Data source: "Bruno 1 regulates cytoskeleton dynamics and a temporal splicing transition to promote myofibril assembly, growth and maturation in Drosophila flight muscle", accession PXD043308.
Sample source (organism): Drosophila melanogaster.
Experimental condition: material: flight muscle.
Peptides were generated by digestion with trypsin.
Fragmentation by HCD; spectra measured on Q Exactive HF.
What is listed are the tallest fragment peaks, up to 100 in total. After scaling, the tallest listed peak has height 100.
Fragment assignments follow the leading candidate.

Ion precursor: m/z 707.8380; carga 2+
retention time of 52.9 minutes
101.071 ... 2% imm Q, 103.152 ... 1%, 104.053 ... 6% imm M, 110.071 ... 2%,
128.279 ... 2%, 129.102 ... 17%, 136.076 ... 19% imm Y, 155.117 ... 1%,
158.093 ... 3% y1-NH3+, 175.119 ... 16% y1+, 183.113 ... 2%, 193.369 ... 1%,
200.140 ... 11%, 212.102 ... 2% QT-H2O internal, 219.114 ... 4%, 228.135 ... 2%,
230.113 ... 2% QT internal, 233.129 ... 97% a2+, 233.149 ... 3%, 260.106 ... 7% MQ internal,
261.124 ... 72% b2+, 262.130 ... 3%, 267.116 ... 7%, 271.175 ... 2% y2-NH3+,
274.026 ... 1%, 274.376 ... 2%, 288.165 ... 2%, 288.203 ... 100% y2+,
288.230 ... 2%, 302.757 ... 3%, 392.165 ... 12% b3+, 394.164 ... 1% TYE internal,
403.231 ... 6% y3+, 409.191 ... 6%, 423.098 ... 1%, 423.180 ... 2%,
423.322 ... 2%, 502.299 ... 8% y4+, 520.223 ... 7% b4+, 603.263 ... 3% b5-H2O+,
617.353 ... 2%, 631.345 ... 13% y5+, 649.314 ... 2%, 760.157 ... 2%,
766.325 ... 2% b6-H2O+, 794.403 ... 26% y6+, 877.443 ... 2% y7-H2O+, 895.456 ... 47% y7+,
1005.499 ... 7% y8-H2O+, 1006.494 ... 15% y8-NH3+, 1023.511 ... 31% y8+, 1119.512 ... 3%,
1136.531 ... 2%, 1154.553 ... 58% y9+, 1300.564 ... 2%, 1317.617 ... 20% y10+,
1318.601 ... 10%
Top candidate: PYMQTYEVDLR
Confidence in the match: 99%
Chemical formula: C63H95N15O20S; Mass error: +1.1 ppm; Share of listed intensity explained: 85%; Protein match: Succinate dehydrogenase [ubiquinone] iron-sulfur subunit, mitochondrial (SdhB, P21914); Protein positions: 63-73; Organism: Drosophila melanogaster; Precursor neutral mass: 1413.661 Da